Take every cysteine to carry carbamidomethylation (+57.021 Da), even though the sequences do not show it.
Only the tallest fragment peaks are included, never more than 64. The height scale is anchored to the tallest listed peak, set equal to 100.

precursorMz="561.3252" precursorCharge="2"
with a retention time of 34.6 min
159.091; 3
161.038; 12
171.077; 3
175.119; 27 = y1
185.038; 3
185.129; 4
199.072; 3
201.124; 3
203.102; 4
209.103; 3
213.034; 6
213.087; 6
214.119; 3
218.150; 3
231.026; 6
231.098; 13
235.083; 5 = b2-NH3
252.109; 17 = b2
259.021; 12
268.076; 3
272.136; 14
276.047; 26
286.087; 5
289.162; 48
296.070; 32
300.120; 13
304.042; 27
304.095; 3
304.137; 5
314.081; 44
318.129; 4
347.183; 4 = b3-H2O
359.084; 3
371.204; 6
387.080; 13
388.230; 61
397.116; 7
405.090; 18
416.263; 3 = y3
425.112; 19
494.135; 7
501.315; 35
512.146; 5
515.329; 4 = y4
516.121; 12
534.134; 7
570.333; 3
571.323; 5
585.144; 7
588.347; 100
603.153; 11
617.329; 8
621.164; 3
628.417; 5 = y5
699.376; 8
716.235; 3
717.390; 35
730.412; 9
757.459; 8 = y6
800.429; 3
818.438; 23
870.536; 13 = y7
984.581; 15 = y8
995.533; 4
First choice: HNLEIVIQR
Estimated probability: 85%
Competing matches: nothing close
Mods: none; Chemical formula: C49H84N16O14; Calculated mass: 1120.6353 Da; Error: +0.5 ppm; Explained intensity: 12%; Bond coverage: 7 of 8; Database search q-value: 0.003

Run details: Origin (species): Bos taurus. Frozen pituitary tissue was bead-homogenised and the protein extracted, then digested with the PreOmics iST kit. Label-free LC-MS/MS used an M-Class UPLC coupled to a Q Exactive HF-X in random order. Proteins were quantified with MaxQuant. The sample: material: anterior pituitary; time: 21 weeks of age. Peptides were produced with trypsin as the protease. Fragmentation was carried out by HCD.